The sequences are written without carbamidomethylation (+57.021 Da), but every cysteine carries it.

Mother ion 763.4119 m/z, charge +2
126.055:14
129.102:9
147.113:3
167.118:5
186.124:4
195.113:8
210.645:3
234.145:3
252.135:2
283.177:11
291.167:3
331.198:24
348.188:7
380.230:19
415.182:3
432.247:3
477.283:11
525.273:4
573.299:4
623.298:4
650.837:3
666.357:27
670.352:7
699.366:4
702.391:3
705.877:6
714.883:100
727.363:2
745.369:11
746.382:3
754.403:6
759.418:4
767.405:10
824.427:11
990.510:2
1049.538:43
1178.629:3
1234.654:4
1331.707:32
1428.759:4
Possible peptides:
1) PPPGKPQGPPPQGGSK, probability 99%
Theoretical neutral mass: 1524.8049 Da
Bond coverage: 12 of 15
From protein: Basic salivary proline-rich protein 2 (PRB2, P02812)
Neutral mass: 1524.809 Da
Fragment matches:
129.10 → y1-H2O
147.11 → y1
167.12 → a2
186.12 → int GK
195.11 → b2
234.15 → y2
252.14 → int PPG
283.18 → int PGK
291.17 → y3
348.19 → y4
380.23 → int PPGK
477.28 → b5
525.27 → y11(2+)
573.30 → y6
666.36 → y14(2+)
670.35 → y7
702.39 → b7
705.88 → y15-H2O(2+)
714.88 → y15(2+)
754.40 → precursor-H2O(2+)
759.42 → b8
767.41 → y8
824.43 → y9
1049.54 → y11
1178.63 → b12
1234.65 → y13
1331.71 → y14
1428.76 → y15

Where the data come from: Species: Homo sapiens. The sample: material: stimulated saliva; extract: LysC and trypsin digest; method: nano-LC C18 reversed phase, Q Exactive HF, top12 DDA HCD. Ions fragmented via HCD.